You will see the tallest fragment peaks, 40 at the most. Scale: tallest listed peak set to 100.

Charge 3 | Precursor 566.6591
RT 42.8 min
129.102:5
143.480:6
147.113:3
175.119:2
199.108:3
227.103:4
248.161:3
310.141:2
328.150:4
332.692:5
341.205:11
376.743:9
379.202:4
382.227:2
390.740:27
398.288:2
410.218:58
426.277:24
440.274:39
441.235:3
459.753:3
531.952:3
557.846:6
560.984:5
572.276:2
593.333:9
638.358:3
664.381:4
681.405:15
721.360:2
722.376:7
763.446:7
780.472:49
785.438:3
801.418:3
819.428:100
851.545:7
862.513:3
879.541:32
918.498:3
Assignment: KIRPADVVPETIMTK (99%)
Mods: none
Error: +0.5 ppm
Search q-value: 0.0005
Protein match: Condensin complex subunit dpy-26 (dpy-26, G5EGE9)
Protein positions: 39-53
Observed mass: 1696.955 Da
Residues the ladder does not order: I2-R3, P4-D6, T11-I12
Explained peaks:
- 129.102: y1-18
- 147.113: y1
- 199.108: int(PE-28)
- 227.103: int(PE)
- 248.161: y2
- 310.141: int(PET-18)
- 328.150: int(PET)
- 332.692: b6-17^2
- 341.205: b6^2
- 379.202: y3
- 382.227: b7-17^2
- 390.740: b7^2
- 398.288: b3
- 410.218: y7^2
- 440.274: b8^2
- 441.235: int(PETI)
- 459.753: y8^2
- 560.984: precursor-17^3
- 572.276: int(PETIM)
- 593.333: y5
- 664.381: b6-17
- 681.405: b6
- 722.376: y6
- 763.446: b7-17
- 780.472: b7
- 785.438: y14^2
- 801.418: y7-18
- 819.428: y7
- 851.545: a8
- 862.513: b8-17
- 879.541: b8
- 918.498: y8

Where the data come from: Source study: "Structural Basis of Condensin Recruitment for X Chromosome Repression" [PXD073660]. Organism(s): Caenorhabditis elegans. Recorded for this sample: treatment: BS3 cross-linking; dose: 0.5 mM BS3; extract: in-gel trypsin digest of cross-linked bands. Protease used: trypsin. MS instrument: Orbitrap Ascend.